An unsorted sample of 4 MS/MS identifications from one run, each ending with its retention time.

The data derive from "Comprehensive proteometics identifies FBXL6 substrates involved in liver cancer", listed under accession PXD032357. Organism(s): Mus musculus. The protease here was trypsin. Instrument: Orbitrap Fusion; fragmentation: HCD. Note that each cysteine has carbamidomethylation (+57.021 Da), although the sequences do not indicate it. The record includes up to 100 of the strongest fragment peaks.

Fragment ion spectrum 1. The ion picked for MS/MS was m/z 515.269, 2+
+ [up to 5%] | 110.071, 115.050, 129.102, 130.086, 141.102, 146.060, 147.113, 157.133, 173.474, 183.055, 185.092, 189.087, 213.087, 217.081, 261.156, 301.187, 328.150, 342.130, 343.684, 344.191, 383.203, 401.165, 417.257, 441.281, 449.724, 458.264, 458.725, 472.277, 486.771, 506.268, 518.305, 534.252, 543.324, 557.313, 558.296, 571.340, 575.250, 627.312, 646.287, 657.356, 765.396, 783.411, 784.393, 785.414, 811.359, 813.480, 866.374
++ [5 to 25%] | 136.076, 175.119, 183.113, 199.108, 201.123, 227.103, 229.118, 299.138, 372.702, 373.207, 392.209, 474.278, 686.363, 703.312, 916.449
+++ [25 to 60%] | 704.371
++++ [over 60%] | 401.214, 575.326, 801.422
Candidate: LDPETGK(+114.04)R - 99%
Fragment annotation: 175.119 -> y1; 185.092 -> int(DP-28); 199.108 -> int(PE-28); 201.123 -> a2; 213.087 -> int(DP); 227.103 -> int(PE); 229.118 -> b2; 328.150 -> int(PET); 342.130 -> int(DPE); 343.684 -> y5-18^2; 392.209 -> y6-18^2; 401.214 -> y6^2; 417.257 -> y2; 449.724 -> y7-18^2; 458.725 -> y7^2; 474.278 -> y3; 506.268 -> p-18^2; 557.313 -> y4-18; 558.296 -> y4-17; 575.326 -> y4; 627.312 -> int(PETGK(+114.04)); 686.363 -> y5-18; 704.371 -> y5; 783.411 -> y6-18; 784.393 -> y6-17; 801.422 -> y6; 916.449 -> y7
Recorded at 4.1 min

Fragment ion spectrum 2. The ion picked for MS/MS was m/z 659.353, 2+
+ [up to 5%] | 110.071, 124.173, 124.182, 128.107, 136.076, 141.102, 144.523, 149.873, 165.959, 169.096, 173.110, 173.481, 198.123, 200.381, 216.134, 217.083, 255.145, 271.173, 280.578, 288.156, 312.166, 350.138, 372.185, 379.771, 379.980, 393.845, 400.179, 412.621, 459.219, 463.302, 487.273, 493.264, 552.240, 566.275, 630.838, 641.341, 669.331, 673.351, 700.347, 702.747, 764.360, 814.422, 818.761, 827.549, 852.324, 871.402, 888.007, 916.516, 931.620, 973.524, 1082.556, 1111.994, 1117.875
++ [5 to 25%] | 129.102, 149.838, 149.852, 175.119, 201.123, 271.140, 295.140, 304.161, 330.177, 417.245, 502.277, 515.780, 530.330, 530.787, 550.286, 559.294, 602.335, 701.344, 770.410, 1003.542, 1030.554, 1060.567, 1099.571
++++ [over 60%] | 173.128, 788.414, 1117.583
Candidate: SISK(+114.04)EEILER - 99%
Fragment annotation: 173.128 -> a2; 175.119 -> y1; 201.123 -> b2; 288.156 -> b3; 304.161 -> y2; 312.166 -> int(SK(+114.04)-18); 330.177 -> int(SK(+114.04)); 372.185 -> int(K(+114.04)E); 417.245 -> y3; 459.219 -> int(SK(+114.04)E); 515.780 -> y7^2; 530.330 -> y4; 550.286 -> y8-18^2; 559.294 -> y8^2; 770.410 -> y6-18; 788.414 -> y6; 1030.554 -> y7; 1099.571 -> y8-18; 1117.583 -> y8
Recorded at 14.1 min

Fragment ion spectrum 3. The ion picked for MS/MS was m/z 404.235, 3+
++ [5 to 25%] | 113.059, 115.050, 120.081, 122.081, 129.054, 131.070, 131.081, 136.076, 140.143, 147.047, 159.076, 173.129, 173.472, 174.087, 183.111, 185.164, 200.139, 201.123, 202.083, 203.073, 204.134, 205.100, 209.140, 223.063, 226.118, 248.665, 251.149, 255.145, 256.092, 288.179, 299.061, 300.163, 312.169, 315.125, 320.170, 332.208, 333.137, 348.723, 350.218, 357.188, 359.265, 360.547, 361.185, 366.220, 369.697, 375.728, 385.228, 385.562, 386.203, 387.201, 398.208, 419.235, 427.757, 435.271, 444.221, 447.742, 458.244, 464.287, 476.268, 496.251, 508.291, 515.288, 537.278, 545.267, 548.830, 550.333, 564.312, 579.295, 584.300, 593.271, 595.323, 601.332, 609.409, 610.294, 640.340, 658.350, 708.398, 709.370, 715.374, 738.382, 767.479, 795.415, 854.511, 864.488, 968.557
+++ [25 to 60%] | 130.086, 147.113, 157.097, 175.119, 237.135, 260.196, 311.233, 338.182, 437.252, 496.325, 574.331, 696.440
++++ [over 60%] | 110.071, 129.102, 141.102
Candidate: K(+114.04)NSASLHVLK - 99%
Fragment annotation: 110.071 -> H immonium; 129.102 -> y1-18; 130.086 -> y1-17; 147.113 -> y1; 248.665 -> y4^2; 260.196 -> y2; 320.170 -> int(SLH-18); 338.182 -> int(SLH); 348.723 -> y6^2; 350.218 -> int(LHV); 357.188 -> b2; 359.265 -> y3; 375.728 -> y7-17^2; 427.757 -> y8^2; 437.252 -> int(SLHV); 444.221 -> b3; 476.268 -> y9-17^2; 496.325 -> y4; 609.409 -> y5; 696.440 -> y6; 715.374 -> b6; 767.479 -> y7; 854.511 -> y8; 968.557 -> y9
Recorded at 6.0 min

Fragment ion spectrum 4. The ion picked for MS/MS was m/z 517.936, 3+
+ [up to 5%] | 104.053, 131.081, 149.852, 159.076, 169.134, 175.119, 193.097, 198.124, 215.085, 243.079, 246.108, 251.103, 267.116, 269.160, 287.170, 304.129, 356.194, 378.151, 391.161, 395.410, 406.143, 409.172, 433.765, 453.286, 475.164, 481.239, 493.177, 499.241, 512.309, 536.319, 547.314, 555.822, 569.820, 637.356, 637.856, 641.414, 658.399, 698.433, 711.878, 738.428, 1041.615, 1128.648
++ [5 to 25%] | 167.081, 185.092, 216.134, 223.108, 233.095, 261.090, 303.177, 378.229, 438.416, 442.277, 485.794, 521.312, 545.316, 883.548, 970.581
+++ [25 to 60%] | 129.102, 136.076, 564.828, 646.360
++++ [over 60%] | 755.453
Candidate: EMYSASKPLK(+114.04)GAR - 99%
Fragment annotation: 104.053 -> M immonium; 131.081 -> int(SA-28); 136.076 -> Y immonium; 159.076 -> int(SA); 175.119 -> y1; 198.124 -> int(SK-18); 216.134 -> int(SK); 223.108 -> int(YS-28); 233.095 -> a2; 243.079 -> b2-18; 246.108 -> int(SAS); 251.103 -> int(YS); 261.090 -> b2; 269.160 -> int(ASK-18); 287.170 -> int(ASK); 303.177 -> y3; 378.229 -> y6^2; 406.143 -> b3-18; 409.172 -> int(YSAS); 433.765 -> y7-17^2; 442.277 -> y7^2; 453.286 -> int(PLK(+114.04)); 485.794 -> y8^2; 493.177 -> b4-18; 512.309 -> y9-18^2; 521.312 -> y9^2; 545.316 -> y4; 555.822 -> y10-18^2; 564.828 -> y10^2; 637.356 -> y11-18^2; 637.856 -> y11-18^2+i; 646.360 -> y11^2; 658.399 -> y5; 711.878 -> y12^2; 738.428 -> y6-17; 755.453 -> y6; 883.548 -> y7; 970.581 -> y8; 1041.615 -> y9; 1128.648 -> y10
Recorded at 6.5 min